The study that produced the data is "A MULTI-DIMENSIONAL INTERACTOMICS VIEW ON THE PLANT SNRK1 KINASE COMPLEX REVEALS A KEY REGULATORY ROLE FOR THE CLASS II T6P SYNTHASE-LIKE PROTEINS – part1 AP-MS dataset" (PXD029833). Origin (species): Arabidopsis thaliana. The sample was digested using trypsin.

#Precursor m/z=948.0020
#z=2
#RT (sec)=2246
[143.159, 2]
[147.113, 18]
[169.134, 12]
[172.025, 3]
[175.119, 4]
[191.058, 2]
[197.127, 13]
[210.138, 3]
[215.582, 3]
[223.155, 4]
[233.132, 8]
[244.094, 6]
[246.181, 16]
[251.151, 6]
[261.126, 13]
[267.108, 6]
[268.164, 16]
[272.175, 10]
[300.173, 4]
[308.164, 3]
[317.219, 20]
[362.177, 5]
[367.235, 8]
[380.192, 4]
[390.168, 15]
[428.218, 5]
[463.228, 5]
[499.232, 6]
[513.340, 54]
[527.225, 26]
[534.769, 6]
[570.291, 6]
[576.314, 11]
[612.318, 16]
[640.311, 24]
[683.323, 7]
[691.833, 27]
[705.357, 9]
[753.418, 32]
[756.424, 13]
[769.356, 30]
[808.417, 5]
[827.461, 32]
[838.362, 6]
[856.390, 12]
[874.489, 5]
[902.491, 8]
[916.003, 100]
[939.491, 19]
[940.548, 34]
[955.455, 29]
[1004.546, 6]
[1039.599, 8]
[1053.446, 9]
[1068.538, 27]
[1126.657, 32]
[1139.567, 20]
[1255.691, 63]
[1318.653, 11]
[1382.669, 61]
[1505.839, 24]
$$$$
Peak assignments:
* 147.113 = y1 +K
* 246.181 = y2 +V
* 317.219 = y3 +A
* 513.340 = y5 +PV
* 756.424 = y7 +NE
* 827.461 = y8 +A
* 940.548 = y9 +L
* 1039.599 = y10 +V
* 1126.657 = y11 +S
* 1255.691 = y12 +E
* 1505.839 = y14 +HL
* 753.418 = y14(2+)
* 874.489 = y16(2+) +LE
* 261.126 = b2 +M[+15.9949]L
* 390.168 = b3 +E
* 527.225 = b4 +H
* 640.311 = b5 +L
* 769.356 = b6 +E
* 856.390 = b7 +S
* 955.455 = b8 +V
* 1068.538 = b9 +L
* 534.769 = b9(2+)
* 1139.567 = b10 +A
* 570.291 = b10(2+)
* 1382.669 = b12 +NE
* 691.833 = b12(2+)
* 197.127 = b2-CH4SO
* 463.228 = b4-CH4SO
* 576.314 = b5-CH4SO
* 705.357 = b6-CH4SO
* 838.362 = b7-H2O
* 1004.546 = b9-CH4SO
* 683.323 = b12-NH3(2+)
* 233.132 = a2
* 362.177 = a3
* 499.232 = a4
* 612.318 = a5
* 916.003 = precursor-CH4SO(2+)
* 939.491 = precursor-NH3(2+)
* 223.155 = HL-CO internal
* 244.094 = NE internal
* 251.151 = HL internal
* 267.108 = EH internal
* 268.164 = PVA internal
* 367.235 = PVAV internal
* 380.192 = LEH internal
Ranked matches:
1. M[+15.9949]LEHLESVLANEPVAVK (high, 99%)
Formula: C83H139N21O27S
Intensity explained: 91%
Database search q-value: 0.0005
Protein match: Probable alpha,alpha-trehalose-phosphate synthase [UDP-forming] 7 (TPS7, Q9LMI0)
Residues: 721-737
Species: Arabidopsis thaliana
Precursor neutral mass: 1893.989 Da
Cleavage: one end was not made by the enzyme
Order taken from the database: N11-E12, P13-V14